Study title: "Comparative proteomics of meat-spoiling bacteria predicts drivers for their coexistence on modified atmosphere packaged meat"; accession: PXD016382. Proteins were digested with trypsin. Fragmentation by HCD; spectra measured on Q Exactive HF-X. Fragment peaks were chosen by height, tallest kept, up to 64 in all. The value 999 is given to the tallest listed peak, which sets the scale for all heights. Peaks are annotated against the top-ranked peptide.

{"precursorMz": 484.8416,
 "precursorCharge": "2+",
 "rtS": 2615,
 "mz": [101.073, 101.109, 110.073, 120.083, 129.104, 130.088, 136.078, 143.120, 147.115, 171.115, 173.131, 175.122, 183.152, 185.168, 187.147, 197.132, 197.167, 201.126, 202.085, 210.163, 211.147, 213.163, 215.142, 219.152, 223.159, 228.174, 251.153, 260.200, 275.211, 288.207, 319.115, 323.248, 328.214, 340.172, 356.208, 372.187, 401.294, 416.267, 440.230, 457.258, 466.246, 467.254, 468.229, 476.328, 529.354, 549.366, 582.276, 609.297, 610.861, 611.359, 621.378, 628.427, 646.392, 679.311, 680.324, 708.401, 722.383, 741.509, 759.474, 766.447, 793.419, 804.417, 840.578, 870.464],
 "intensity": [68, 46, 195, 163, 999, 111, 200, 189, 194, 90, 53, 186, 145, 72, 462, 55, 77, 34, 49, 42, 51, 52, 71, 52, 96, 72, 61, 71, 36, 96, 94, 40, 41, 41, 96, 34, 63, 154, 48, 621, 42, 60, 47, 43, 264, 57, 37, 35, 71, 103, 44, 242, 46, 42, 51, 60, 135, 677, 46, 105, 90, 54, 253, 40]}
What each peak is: y1 (175.122); y4 (416.267); y5 (529.354); y6 (628.427); y7 (741.509); y8 (840.578); b2 (228.174); b2-H2O (210.163); b2-NH3 (211.147); b3-H2O (323.248); a1 (101.109); parent-NH3++ (476.328)
Peptide candidates:
* KVLVLGLAR (prob. 99%)
PTMs: none; Monoisotopic mass: 967.6542 Da; Bond coverage: 6 of 8; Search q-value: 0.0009; Organism: Brochothrix thermosphacta; Observed mass: 967.669 Da; Order not fixed by the main ion series: G6-A8